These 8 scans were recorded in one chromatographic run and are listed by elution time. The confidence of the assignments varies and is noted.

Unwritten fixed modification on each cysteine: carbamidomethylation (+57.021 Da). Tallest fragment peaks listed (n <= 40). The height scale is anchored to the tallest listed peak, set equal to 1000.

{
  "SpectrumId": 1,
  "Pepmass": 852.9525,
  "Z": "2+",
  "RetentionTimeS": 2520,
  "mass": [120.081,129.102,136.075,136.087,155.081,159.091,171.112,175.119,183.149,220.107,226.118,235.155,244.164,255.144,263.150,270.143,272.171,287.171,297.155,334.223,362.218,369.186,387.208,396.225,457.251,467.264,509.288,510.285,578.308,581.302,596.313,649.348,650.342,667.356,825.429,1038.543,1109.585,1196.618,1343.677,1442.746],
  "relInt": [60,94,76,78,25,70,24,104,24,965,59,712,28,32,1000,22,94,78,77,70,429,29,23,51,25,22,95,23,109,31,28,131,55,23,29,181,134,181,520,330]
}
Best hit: (+26)-VHVFSAWPQAVANPR - 0.90
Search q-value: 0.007
Matched peaks:
- b2, 263.150
- a2, 235.155
- y12, 1343.677
- b3, 362.218
- y13, 1442.746
- y9, 1038.543
- y11, 1196.618
- y10, 1109.585
- b6-H2O, 649.348
- b5-H2O, 578.308
- y1, 175.119
- b4, 509.288
- y2, 272.171
- int(PQA), 297.155
- a3, 334.223
- imm(W), 159.091
- imm(F), 120.081
- int(PQ), 226.118
- int(PQAV), 396.225
- y2-NH3, 255.144
- int(PQAVAN), 581.302
- y3-NH3, 369.186
- b5, 596.313
- y4, 457.251
- int(AV), 171.112
- b6, 667.356
- int(PQAVA), 467.264

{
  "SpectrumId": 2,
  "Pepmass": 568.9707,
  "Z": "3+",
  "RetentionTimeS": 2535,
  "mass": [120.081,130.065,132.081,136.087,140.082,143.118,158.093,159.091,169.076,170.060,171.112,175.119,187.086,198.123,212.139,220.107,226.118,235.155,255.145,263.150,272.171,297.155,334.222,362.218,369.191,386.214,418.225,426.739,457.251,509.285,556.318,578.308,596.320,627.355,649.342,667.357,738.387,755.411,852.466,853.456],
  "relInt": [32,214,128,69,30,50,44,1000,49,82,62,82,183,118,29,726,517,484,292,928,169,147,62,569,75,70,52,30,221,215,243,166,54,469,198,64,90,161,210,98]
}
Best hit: (+26)-VHVFSAWPQAVANPR - 0.90
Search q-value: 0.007
Matched peaks:
- imm(W), 159.091
- b2, 263.150
- b3, 362.218
- int(PQ), 226.118
- a2, 235.155
- y6, 627.355
- b4^2+, 255.145
- y5, 556.318
- y4, 457.251
- b4, 509.285
- y8, 852.466
- b6-H2O, 649.342
- y2, 272.171
- b5-H2O, 578.308
- y7, 755.411
- int(PQA), 297.155
- b2^2+, 132.081
- int(PQ-CO), 198.123
- y7-NH3, 738.387
- y1, 175.119
- y3-NH3, 369.191
- y3, 386.214
- b6, 667.357
- a3, 334.222
- int(AV), 171.112
- b5, 596.320
- y8-NH3^2+, 418.225
- int(AV-CO), 143.118
- y1-NH3, 158.093
- imm(F), 120.081
- y8^2+, 426.739

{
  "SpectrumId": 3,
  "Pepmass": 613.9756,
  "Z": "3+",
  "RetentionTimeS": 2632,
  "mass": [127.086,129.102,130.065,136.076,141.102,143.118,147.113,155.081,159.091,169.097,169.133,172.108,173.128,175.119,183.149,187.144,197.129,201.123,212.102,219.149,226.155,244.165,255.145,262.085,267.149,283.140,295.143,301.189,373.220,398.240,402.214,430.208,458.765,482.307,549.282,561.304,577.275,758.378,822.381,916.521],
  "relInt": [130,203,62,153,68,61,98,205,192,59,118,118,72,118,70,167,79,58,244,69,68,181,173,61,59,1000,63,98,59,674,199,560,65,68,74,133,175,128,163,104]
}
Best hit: (+26)-AGQFFVGATLNM(ox)YPGPK - 0.90
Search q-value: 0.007
Matched peaks:
- b3, 283.140
- y4, 398.240
- b4, 430.208
- b2, 155.081
- y1-H2O, 129.102
- a4, 402.214
- y2, 244.165
- b5, 577.275
- a3, 255.145
- y7, 822.381
- imm(Y), 136.076
- y5, 561.304
- a2, 127.086
- y7-CH4SO, 758.378
- y1, 147.113
- y3, 301.189
- a5, 549.282
- y2-H2O, 226.155
- int(FF), 295.143
- int(NM(ox)), 262.085
- int(FF-CO), 267.149

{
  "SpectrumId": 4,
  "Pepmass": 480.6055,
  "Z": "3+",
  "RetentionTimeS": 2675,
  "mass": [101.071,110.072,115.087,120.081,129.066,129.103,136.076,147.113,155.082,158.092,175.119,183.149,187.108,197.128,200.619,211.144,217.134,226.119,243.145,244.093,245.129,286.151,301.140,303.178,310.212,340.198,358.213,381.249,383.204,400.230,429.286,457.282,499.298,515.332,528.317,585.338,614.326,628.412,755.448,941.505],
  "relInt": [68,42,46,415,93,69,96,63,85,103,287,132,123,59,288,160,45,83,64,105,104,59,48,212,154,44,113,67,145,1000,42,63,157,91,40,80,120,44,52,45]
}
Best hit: FPLVAGLGADVPGAR - 0.99
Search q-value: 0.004
Matched peaks:
- y4, 400.230
- imm(F), 120.081
- y4^2+, 200.619
- y1, 175.119
- y3, 303.178
- int(PL), 211.144
- y5, 499.298
- int(PLV), 310.212
- y4-NH3, 383.204
- int(PL-CO), 183.149
- y6, 614.326
- b3, 358.213
- int(GAD), 244.093
- b2, 245.129
- y1-NH3, 158.092
- int(AG), 129.066
- int(PG), 155.082
- int(PGA), 226.119
- b6, 585.338
- int(AG-CO), 101.071
- int(PLVA), 381.249
- b4, 457.282
- y3-NH3, 286.151
- int(VP), 197.128
- b8, 755.448
- a2, 217.134
- b10, 941.505
- b3-H2O, 340.198
- a4, 429.286
- b5, 528.317

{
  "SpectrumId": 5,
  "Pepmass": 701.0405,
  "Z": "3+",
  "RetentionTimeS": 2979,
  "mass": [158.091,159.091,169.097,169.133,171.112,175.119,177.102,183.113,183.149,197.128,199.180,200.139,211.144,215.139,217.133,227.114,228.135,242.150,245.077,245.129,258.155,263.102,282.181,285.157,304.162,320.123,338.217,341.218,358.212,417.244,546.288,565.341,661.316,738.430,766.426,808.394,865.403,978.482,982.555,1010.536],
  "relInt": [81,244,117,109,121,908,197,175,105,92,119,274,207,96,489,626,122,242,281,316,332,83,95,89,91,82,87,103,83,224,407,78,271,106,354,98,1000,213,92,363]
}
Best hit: SR(me)PPLNSPFLLGFDEIER - 0.85
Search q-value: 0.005
Matched peaks:
- y7, 865.403
- y1, 175.119
- int(PF-CO), 217.133
- y4, 546.288
- b9, 1010.536
- b7, 766.426
- b2, 258.155
- int(PF), 245.129
- int(DE), 245.077
- int(LN-CO), 200.139
- y5, 661.316
- y3, 417.244
- y8, 978.482
- int(PL), 211.144
- int(LN), 228.135
- int(LG), 171.112
- int(PL-CO), 183.149
- y6, 808.394
- y2, 304.162
- int(PFL), 358.212
- int(FD), 263.102
- int(GFD), 320.123
- y1-NH3, 158.091
- b5, 565.341

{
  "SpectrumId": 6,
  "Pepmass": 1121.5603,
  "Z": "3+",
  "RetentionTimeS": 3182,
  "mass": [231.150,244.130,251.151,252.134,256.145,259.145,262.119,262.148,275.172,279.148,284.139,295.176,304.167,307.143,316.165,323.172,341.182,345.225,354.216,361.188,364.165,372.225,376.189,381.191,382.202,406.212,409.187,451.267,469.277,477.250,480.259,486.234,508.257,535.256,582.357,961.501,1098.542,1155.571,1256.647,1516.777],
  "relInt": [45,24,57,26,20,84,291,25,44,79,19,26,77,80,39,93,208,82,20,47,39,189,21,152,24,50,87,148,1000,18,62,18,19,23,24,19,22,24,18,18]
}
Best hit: GFGFVELAN(deam)GTGDAFLHIGAVQAAGYDTLPPGAK - 0.45 / GFGFVELANGTGDAFLHIGAVQ(deam)AAGYDTLPPGAK - 0.15
Matched peaks for the leading candidate:
- y5, 469.277
- b3, 262.119
- y4, 372.225
- a4, 381.191
- int(PPGA), 323.172
- b4, 409.187
- int(GFV), 304.167
- a5, 480.259
- int(LH), 251.151
- y3, 275.172
- int(PPG), 252.134
- y6, 582.357
- int(FVE), 376.189
- y4-H2O, 354.216
- y9, 961.501
- b5, 508.257

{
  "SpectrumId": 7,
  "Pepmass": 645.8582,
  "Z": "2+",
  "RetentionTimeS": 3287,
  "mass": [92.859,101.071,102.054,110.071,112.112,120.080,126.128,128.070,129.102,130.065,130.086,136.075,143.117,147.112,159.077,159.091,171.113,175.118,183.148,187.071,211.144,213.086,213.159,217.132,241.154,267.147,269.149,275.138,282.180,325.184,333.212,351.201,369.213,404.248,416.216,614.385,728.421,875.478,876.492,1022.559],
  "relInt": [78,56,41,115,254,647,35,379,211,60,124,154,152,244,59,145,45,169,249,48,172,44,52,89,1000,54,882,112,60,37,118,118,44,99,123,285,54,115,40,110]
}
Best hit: (+26)-LEFFNPIASVK - 0.85
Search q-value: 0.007
Matched peaks:
- a2, 241.154
- b2, 269.149
- imm(F), 120.080
- y6, 614.385
- a1, 112.112
- int(PI-CO), 183.148
- y1, 147.112
- y1-H2O, 129.102
- int(PI), 211.144
- y1-NH3, 130.086
- b3, 416.216
- y3, 333.212
- y9, 1022.559
- y4, 404.248
- int(PIA), 282.180
- int(AS), 159.077
- y7, 728.421
- int(PIAS), 369.213
- imm(E), 102.054
- int(NPI), 325.184

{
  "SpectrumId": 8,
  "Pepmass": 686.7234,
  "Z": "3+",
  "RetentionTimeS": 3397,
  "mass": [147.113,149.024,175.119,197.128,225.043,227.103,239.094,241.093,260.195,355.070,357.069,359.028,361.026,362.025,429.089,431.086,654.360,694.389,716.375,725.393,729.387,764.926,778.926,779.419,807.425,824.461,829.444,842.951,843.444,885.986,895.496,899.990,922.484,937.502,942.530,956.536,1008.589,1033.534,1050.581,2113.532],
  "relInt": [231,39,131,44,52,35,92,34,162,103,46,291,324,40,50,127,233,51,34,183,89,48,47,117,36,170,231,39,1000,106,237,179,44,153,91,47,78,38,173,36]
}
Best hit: ATLRPDAVAILNEAVEILK with a sodium ion in place of a proton (+21.982 Da); the site is not settled - 0.90
Matched peaks:
- b16^2+, 843.444
- b9, 895.496
- b6, 654.360
- y1, 147.113
- b7, 725.393
- b17^2+, 899.990
- y9, 1050.581
- b8, 824.461
- y2, 260.195
- y8, 937.502
- b14^2+, 729.387
- b10, 1008.589
- y13-NH3^2+, 694.389
- b15^2+, 778.926
- b18^2+, 956.536
- b8-NH3, 807.425

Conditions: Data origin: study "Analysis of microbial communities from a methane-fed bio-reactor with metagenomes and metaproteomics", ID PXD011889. Experimental condition: organism: bioreactor microbial community (Methylocystis, Pseudoxanthomonas, Meiothermus); treatment: methane with selenate as electron acceptor. Cleaved with trypsin. These are HCD spectra acquired on Q Exactive Plus.